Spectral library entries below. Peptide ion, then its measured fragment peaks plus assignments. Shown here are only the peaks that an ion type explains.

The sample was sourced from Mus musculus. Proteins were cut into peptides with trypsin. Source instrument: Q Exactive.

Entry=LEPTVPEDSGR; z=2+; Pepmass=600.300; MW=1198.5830
# mz	rel_int %	annotation
102.055	6	imm. E
171.113	15	internal PT-CO
175.119	9	y1
181.097	64	internal PT-H2O
199.108	31	internal PT
215.139	28	a2
243.134	10	b2
319.173	35	y3
330.651	10	y6^2
342.129	4	internal PED
434.199	11	y4
643.270	6	y6-NH3
660.295	100	y6
759.362	17	y7
860.410	11	y8
957.465	29	y9
$$$$
Match probability: 0.99